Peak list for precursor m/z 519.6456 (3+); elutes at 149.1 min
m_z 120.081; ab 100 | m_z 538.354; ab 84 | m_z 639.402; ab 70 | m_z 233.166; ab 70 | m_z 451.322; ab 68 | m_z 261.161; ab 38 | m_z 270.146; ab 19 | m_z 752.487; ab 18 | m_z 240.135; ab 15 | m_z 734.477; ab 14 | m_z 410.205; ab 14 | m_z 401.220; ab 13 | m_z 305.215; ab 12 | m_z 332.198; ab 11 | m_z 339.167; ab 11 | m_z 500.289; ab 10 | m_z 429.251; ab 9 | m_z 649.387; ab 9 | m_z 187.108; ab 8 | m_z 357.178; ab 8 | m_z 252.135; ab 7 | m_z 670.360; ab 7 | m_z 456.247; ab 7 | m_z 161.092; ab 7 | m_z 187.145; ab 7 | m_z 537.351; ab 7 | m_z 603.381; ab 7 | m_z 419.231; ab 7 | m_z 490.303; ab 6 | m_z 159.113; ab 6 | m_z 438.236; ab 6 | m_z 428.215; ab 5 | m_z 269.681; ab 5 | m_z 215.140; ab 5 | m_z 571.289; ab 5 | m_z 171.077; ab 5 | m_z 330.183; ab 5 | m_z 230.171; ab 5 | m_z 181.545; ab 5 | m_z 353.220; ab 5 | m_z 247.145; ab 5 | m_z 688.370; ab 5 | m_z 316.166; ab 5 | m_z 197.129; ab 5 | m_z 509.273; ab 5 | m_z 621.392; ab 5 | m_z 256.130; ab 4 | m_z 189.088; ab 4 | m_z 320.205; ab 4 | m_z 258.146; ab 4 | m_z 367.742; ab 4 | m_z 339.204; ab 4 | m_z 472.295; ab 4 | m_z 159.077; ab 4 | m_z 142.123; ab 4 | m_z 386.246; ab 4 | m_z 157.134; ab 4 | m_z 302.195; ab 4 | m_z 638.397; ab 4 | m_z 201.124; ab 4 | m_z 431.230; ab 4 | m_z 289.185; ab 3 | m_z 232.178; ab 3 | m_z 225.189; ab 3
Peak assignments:
451.32,y(1)
538.35,y(2)
269.68,y(2)++
639.40,y(3)
320.21,y(3)++
752.49,y(4)
261.16,b(2)
332.20,b(3)
419.23,b(4)
621.39,y(3)-H2O
734.48,y(4)-H2O
367.74,y(4)-H2O++
401.22,b(4)-H2O
500.29,b(5)-H2O
688.37,b(7)-H2O
233.17,a(2)
159.08,int(AS)
159.11,int(SV-CO)
161.09,int(ST-CO)
171.08,int(ST-H2O)
187.11,int(SV)
187.15,int(LT-CO)
189.09,int(ST)
197.13,int(LT-H2O)
201.12,int(TV)
215.14,int(LT)
240.14,int(ASV-H2O)
258.15,int(ASV)
120.08,imm F
305.22,cleaved tag
Leading candidate: FLASVSTVLTSK[TMTpro] [0.50]; alternatively FIASVSTVLTSK[TMTpro] [0.50]
The I/L forms fit the peaks equally well.
Observed mass: 1555.915 Da

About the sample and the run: The analysed material came from Mus musculus. Sample conditions: strain: Ts65Dn x B6C3F1 offspring; material: cerebral cortex synaptic fraction; extract: Triton-insoluble synaptic fraction. The digesting enzyme was trypsin. Acquisition was done on Orbitrap Fusion.